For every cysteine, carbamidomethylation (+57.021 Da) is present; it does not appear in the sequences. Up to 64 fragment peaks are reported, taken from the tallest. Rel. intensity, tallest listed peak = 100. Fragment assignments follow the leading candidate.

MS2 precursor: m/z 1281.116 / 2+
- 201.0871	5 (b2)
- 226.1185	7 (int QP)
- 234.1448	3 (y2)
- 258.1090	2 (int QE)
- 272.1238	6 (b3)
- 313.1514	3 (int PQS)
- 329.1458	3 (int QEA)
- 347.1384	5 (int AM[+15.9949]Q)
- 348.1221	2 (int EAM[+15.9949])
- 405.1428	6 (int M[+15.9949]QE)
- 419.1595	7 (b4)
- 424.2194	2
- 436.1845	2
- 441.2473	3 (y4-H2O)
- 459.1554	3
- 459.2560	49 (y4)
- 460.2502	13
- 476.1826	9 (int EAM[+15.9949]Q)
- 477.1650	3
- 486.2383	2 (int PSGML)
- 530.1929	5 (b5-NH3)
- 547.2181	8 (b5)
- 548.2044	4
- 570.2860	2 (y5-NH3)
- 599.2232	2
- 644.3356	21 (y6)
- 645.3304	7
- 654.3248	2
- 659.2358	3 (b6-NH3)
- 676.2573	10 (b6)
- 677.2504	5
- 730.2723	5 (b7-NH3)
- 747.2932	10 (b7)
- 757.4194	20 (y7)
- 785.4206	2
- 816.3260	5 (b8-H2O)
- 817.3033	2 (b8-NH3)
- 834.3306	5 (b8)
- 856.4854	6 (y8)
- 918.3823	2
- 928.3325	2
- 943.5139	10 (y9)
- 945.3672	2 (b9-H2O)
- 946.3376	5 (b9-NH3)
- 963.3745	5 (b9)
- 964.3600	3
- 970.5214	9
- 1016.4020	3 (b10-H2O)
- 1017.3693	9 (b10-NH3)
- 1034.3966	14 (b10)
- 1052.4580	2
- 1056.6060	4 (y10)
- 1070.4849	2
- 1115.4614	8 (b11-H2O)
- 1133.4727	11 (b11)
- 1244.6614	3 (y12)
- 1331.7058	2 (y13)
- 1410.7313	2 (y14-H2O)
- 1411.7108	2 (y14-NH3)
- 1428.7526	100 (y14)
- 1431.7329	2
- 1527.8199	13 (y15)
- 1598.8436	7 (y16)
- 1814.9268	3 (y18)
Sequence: AEAM[+15.9949]QEASEAVPSGMLSVLGQPQSK (confidence 99%)
Mods: oxidation on M4 | Theoretical neutral mass: 2560.2149 Da | Protein: Malonyl-CoA-acyl carrier protein transacylase, mitochondrial (MCAT, Q8IVS2) | Taxon: Homo sapiens

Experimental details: The sample under study is from Homo sapiens. Protease: trypsin. Dissociation method: HCD.